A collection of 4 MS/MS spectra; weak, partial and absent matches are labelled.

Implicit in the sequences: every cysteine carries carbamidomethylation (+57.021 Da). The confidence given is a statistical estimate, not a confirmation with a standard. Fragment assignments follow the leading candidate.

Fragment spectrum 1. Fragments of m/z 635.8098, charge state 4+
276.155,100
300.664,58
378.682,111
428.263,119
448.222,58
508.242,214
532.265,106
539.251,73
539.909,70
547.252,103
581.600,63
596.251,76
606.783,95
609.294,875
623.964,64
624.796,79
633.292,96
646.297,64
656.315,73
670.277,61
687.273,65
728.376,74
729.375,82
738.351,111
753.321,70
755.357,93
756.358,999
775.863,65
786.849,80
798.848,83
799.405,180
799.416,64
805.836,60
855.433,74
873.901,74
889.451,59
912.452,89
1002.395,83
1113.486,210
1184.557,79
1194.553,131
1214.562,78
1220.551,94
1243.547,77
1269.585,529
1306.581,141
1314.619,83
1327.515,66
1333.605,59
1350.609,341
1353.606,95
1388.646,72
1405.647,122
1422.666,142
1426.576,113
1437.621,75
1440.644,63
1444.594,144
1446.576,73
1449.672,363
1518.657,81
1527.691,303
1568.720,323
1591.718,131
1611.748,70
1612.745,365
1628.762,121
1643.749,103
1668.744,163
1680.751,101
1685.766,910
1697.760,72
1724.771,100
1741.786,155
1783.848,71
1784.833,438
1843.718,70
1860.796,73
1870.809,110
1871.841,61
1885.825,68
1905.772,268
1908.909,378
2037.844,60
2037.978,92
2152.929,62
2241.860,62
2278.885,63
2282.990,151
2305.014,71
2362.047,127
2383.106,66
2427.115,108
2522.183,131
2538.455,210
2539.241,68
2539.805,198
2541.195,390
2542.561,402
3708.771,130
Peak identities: no assignments
First choice: unidentified

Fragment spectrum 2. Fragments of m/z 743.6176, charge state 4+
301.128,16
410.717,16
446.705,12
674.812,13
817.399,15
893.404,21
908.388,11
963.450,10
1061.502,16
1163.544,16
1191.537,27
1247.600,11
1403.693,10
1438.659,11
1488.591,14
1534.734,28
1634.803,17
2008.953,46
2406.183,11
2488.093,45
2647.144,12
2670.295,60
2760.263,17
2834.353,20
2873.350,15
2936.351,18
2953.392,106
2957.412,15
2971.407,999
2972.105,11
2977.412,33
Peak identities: y10 = 1247.600, y12 +GV = 1403.693, y13 +M = 1534.734, y14^2 +V = 817.399, y17 +PMF = 2008.953, y22 = 2488.093, b10 = 963.450, b12 +PM = 1191.537, a12 = 1163.544, parent = 2971.407
First choice: VIISAPSADAPMFVMGVNHEKYDNSLK + a potassium ion in place of a proton (+37.956 Da) (site open) 0.40

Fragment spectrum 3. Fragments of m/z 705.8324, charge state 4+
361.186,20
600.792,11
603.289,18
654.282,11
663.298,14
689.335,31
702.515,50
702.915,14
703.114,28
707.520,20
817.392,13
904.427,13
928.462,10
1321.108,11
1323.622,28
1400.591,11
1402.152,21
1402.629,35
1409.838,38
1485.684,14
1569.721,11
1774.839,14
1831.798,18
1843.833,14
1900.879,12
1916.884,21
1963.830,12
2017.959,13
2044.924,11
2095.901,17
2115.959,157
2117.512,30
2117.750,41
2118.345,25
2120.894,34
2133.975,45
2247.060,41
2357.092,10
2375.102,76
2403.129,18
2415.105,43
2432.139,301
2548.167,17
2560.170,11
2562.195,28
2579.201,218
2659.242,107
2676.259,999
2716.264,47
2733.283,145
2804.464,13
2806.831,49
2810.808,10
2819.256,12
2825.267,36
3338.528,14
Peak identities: y6 = 689.335, y8 +GA = 817.392, y9 +S = 904.427, y19 = 2133.975, y20 +I = 2247.060, y21 +Q = 2375.102, y22 +G = 2432.139, y23 +F = 2579.201, y24 +P = 2676.259, y25 +G = 2733.283, b13 = 1485.684, b17 = 1916.884, y19-18 = 2115.959, y21-18 = 2357.092, y22-17 = 2415.105, y23-17 = 2562.195, y24-17 = 2659.242, y25-17 = 2716.264, int NFV = 361.186
First choice: SGPFGQIFRPDNFVFGQSGAGNNWAK plus a sodium ion in place of a proton (+21.982 Da), site not determined 0.40

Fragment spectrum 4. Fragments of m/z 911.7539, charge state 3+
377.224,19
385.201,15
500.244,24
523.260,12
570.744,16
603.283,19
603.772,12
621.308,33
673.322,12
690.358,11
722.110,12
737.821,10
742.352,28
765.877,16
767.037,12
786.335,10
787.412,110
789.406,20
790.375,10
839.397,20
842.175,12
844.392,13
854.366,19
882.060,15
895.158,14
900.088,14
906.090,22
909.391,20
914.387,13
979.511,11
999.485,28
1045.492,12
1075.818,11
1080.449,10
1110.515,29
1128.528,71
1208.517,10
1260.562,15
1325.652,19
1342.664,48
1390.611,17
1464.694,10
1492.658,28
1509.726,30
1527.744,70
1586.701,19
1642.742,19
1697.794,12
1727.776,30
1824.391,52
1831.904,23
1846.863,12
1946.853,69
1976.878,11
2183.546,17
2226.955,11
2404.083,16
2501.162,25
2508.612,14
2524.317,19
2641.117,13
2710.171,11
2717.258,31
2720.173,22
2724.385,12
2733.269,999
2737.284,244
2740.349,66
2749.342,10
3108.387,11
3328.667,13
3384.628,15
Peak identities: no assignments
First choice: not identified

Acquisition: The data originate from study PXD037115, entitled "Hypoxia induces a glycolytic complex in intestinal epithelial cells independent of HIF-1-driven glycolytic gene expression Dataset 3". This one is from Homo sapiens. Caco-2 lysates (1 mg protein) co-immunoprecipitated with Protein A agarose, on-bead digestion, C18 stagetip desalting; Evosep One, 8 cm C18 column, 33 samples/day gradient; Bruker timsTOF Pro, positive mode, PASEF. The protein sample was treated with trypsin for digestion. Note that fragments of known charge are reported as if singly charged.